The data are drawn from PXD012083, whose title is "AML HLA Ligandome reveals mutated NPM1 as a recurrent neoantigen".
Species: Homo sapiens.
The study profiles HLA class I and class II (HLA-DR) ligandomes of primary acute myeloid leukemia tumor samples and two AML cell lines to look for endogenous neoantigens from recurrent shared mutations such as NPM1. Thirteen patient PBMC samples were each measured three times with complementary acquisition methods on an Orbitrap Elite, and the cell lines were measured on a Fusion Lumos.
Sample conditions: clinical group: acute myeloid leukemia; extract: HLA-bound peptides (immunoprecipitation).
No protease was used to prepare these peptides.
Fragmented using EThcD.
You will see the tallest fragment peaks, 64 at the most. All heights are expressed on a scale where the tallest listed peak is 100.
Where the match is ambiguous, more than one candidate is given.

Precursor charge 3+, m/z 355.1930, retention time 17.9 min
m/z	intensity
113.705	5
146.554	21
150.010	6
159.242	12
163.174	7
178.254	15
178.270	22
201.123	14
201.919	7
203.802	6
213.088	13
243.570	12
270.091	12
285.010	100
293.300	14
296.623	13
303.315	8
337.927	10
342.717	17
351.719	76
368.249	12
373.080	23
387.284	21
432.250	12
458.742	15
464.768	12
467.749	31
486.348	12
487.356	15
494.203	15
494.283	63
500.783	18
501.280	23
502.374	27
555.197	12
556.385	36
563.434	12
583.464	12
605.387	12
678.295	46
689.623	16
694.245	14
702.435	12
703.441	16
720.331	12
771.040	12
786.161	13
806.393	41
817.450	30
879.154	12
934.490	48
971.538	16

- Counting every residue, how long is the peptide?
  A total of 9 residues.

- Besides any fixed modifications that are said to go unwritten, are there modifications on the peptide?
  Negative.

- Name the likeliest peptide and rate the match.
  ETMPCVKKK
Confidence: 99%

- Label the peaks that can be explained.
  * 502.374 = y4
* 605.387 = y5
* 702.435 = y6
* 351.719 = y6++
* 387.284 = z3
* 486.348 = z4
* 817.450 = z7
* 678.295 = c6
* 806.393 = c7
* 934.490 = c8
* 467.749 = c8++
* 213.088 = b2-H2O